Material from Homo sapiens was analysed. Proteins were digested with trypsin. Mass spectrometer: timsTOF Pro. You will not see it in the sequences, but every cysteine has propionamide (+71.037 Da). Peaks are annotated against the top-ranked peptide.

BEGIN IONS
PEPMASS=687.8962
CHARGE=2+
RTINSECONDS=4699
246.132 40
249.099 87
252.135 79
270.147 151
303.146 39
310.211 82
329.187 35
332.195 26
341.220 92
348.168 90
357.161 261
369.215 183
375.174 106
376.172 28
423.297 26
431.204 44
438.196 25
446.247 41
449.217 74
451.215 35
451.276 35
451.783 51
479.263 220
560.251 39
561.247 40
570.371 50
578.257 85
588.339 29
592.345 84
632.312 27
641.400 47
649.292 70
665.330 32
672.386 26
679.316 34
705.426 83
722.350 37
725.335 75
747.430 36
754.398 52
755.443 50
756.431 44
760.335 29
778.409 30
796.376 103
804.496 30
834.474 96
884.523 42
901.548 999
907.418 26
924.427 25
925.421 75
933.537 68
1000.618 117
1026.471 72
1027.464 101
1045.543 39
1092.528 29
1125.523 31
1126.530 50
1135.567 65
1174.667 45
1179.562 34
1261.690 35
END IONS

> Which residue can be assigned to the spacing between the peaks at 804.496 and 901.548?
Gap 97.052: proline (P), residue mass 97.053.

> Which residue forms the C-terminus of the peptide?
K, lysine.

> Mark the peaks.
310.211	int PVL
332.195	y3+
357.161	b3-H2O+
375.174	b3+
423.297	int PVLI
451.276	y8++
479.263	y4+
592.345	y5+
641.400	int PVLIFA
705.426	y6+
804.496	y7+
884.523	y8-NH3+
901.548	y8+
1000.618	y9+
1174.667	y10+
1261.690	y11+

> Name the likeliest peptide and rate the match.
LSCVPVLIFANK (high)

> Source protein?
ADP-ribosylation factor-like protein 3 (ARL3, P36405), residues 116 to 127.